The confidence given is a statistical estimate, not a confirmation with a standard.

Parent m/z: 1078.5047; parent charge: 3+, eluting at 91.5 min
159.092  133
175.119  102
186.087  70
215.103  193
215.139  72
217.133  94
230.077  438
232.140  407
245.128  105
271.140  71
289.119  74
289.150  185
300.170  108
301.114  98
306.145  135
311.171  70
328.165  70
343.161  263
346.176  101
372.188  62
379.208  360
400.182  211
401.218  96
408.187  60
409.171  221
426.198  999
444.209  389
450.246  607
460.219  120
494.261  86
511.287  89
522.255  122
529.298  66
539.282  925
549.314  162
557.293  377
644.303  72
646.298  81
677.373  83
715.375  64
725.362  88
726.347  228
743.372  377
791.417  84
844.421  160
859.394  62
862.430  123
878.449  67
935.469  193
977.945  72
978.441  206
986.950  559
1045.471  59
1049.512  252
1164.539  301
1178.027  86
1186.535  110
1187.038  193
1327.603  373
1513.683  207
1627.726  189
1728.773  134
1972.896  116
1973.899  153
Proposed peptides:
* MVNFRNVVDGQPFTNWYDNGSNQVAFGR isolated at M+1 [75%]
* MVNFRN[Deamidated]VVDGQPFTNWYDNGSNQVAFGR [10%]
Observed mass: 3232.492 Da (M+1 peak)
Labelled peaks (first sequence): 175.119 -> y1; 232.140 -> y2; 379.208 -> y3; 450.246 -> y4; 549.314 -> y5; 677.373 -> y6; 791.417 -> y7; 878.449 -> y8; 935.469 -> y9; 1049.512 -> y10; 1164.539 -> y11; 1327.603 -> y12; 1513.683 -> y13; 1627.726 -> y14; 1728.773 -> y15; 1972.896 -> y17; 986.950 -> y17 2+; 1186.535 -> y21 2+; 1178.027 -> b20 2+; 977.945 -> y17-H2O 2+; 978.441 -> y17-NH3 2+; 844.421 -> b7-NH3; 301.114 -> internal DGQ; 328.165 -> internal PFT-H2O; 346.176 -> internal PFT; 400.182 -> internal VDGQ; 460.219 -> internal PFTN; 646.298 -> internal PFTNW; 159.092 -> immonium W; 1187.038 -> y21 2+ 13C; 1973.899 -> y17 13C

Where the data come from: The sample was sourced from Homo sapiens. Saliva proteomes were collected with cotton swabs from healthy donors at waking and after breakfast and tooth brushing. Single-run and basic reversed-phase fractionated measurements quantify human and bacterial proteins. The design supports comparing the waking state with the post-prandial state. Sample details: material: saliva; clinical group: healthy; fraction: 8. Fragmentation was carried out by HCD.